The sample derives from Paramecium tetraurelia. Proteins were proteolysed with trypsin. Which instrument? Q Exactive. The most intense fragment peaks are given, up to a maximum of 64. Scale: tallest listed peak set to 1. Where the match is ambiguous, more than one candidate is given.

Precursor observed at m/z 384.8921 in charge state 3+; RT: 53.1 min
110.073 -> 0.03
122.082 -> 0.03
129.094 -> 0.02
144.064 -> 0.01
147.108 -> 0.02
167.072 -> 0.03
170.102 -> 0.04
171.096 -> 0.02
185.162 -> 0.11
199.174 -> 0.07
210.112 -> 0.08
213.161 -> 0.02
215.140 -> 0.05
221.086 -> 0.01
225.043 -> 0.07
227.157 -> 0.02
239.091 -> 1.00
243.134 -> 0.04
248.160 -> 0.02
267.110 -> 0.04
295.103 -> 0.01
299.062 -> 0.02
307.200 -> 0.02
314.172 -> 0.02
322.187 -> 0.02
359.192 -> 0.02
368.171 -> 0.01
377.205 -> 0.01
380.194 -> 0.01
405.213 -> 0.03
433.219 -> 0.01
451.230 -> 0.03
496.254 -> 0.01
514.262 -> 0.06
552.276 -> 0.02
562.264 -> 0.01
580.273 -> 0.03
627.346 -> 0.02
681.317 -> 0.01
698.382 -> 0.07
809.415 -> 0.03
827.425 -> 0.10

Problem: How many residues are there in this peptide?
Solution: Number of residues: 10.

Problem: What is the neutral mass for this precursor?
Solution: With 1.00728 as the proton mass, (m/z − 1.00728) × 3 = 1151.654 Da.

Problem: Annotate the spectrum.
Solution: y2 +TK = 248.160; y3 +E = 377.205; y4 +H = 514.262; y5 +I = 627.346; y6 +A = 698.382; y7 +E = 827.425; b2 +VL = 213.161; y3-H2O = 359.192; y4-H2O = 496.254; y7-H2O = 809.415; y7-H2O++ = 405.213; internal IEA = 314.172; internal AIH = 322.187; internal IHE = 380.194; internal EAIH = 451.230; imm. H = 110.073

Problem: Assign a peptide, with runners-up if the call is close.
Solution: VLIEAIHETK
Estimated probability: 99%

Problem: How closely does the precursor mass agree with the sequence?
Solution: The calculated m/z equals 384.8923; accordingly, the error equals -0.5 ppm.